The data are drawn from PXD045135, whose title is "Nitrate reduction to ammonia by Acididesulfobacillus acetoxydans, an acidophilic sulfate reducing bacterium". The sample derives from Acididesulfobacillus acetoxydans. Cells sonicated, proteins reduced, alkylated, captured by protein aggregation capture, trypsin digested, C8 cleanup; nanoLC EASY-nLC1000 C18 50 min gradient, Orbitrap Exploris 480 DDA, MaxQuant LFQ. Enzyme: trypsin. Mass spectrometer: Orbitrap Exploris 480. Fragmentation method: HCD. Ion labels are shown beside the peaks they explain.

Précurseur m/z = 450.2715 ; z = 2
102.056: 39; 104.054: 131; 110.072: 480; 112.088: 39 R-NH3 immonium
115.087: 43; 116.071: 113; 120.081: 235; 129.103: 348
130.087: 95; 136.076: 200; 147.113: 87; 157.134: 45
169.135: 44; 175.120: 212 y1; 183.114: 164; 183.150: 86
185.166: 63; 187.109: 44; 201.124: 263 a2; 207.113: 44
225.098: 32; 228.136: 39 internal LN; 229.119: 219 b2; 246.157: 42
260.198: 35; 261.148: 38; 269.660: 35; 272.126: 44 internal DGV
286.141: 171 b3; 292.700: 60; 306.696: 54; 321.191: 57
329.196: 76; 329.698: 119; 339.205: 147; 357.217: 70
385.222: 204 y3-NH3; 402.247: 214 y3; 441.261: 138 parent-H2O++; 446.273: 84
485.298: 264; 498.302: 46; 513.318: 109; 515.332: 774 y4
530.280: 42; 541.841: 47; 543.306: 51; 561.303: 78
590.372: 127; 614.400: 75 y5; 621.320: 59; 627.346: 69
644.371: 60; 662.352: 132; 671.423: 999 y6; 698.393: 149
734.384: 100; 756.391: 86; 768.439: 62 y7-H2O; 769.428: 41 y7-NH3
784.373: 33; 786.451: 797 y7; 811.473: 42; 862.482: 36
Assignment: LDGVLNLR (0.99)
PTMs: none; Calculated monoisotopic mass: 898.5236 Da; Bonds covered: 6 of 7; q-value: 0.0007; From protein: Adenylate kinase (adk, A0A8S0WEI5); Measured neutral mass: 898.528 Da